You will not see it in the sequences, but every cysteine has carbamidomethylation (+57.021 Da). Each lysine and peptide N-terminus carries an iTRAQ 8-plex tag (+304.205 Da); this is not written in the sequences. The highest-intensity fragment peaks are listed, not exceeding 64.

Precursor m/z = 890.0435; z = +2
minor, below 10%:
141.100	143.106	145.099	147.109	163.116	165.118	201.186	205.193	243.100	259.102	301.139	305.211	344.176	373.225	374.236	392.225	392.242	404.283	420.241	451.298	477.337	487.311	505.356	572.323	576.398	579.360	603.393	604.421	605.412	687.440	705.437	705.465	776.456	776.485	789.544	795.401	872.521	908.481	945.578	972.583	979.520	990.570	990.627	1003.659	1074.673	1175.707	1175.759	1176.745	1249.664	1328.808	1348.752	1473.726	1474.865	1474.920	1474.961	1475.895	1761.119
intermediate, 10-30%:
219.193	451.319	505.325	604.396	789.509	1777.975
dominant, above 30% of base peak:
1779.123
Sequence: SLVTALTPLQK
Confidence: near certain
Not ruled out: none close
Modified residues: only the fixed ones | Chemical formula: C67[13C]14H143N19[15N]2O22 | Precursor error: -22.6 ppm | Bond coverage: 8 of 10 | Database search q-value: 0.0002 | Residues whose order the peaks leave open: L6-T7, P8-L9
Annotated peaks: [(305.211, "whole tag"), (392.242, "b1"), (451.319, "y1"), (477.337, "a2"), (487.311, "b2-H2O"), (505.325, "b2"), (576.398, "a3"), (579.360, "y2"), (604.396, "b3"), (687.440, "b4-H2O"), (705.437, "b4"), (776.485, "b5"), (789.509, "y4"), (872.521, "y5-H2O"), (972.583, "b7-H2O"), (990.627, "b7"), (1003.659, "y6"), (1074.673, "y7"), (1175.707, "y8"), (1328.808, "b10"), (1779.123, "precursor")]

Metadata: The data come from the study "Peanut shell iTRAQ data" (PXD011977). This one is from Arachis hypogaea. Recorded for this sample: run type: fraction series; material: shell; extract: high-pH reversed-phase peptide fraction; itraq channels: mixed treatment conditions. Digestion: trypsin. Source instrument: TripleTOF 5600.